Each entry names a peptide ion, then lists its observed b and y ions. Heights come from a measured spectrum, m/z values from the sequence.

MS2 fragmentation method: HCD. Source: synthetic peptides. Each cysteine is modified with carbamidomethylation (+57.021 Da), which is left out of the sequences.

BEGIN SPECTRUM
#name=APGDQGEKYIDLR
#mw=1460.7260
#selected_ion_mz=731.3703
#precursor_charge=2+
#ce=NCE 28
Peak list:
175.119|200 = y1
288.203|599 = y2
341.146|100 = b4
561.301|100 = y9^2+
618.815|200 = y10^2+
647.325|200 = y11^2+
679.377|100 = y5
695.852|999 = y12^2+
993.536|200 = y8
1174.537|200 = b11
1293.643|200 = y11
END SPECTRUM

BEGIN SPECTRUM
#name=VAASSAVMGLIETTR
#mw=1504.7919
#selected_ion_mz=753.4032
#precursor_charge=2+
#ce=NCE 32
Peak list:
171.113|509 = b2
175.119|70 = y1
242.150|190 = b3
276.167|40 = y2
329.182|80 = b4
377.214|140 = y3
416.214|100 = b5
487.251|190 = b6
506.257|170 = y4
586.320|50 = b7
619.341|200 = y5
732.425|120 = y6
774.381|10 = b9
789.446|819 = y7
920.487|999 = y8
1019.555|559 = y9
1090.593|310 = y10
1177.625|280 = y11
1264.657|250 = y12
1335.694|140 = y13
1406.731|20 = y14
END SPECTRUM

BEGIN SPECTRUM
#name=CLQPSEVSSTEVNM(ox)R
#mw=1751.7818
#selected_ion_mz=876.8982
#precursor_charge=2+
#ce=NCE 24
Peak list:
274.122|370 = b2
402.181|819 = b3
436.197|100 = y3
535.266|50 = y4
664.308|50 = y5
676.312|210 = y12^2+
715.308|80 = b6
740.341|260 = y13^2+
765.356|60 = y6
814.376|130 = b7
852.388|100 = y7
901.408|20 = b8
939.420|310 = y8
1038.488|170 = y9
1167.531|30 = y10
1254.563|30 = y11
1351.616|999 = y12
1479.674|20 = y13
END SPECTRUM

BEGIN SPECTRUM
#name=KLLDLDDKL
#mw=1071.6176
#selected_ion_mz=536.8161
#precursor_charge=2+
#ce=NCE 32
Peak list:
132.102|118 = y1
242.186|206 = b2
260.197|264 = y2
355.270|176 = b3
375.224|382 = y3
470.297|294 = b4
471.269|118 = b8^2+
490.251|206 = y4
583.381|176 = b5
603.335|206 = y5
698.408|382 = b6
718.362|411 = y6
813.435|911 = b7
831.446|999 = y7
941.530|176 = b8
944.530|470 = y8
END SPECTRUM

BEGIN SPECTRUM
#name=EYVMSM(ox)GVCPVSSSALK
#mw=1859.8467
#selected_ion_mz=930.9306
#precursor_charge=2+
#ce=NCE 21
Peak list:
147.113|130 = y1
260.197|100 = y2
293.113|290 = b2
331.234|80 = y3
392.182|330 = b3
418.266|100 = y4
505.298|120 = y5
523.222|100 = b4
592.330|370 = y6
626.307|70 = y12^2+
669.823|280 = y13^2+
735.344|589 = y14^2+
757.290|170 = b6
784.878|460 = y15^2+
788.451|639 = y8
814.311|70 = b7
913.379|320 = b8
948.482|999 = y9
1047.550|150 = y10
1073.410|230 = b9
1104.572|659 = y11
1251.607|260 = y12
1269.531|150 = b11
1338.639|589 = y13
1356.563|50 = b12
1469.680|350 = y14
1568.748|50 = y15
1714.749|50 = b16
END SPECTRUM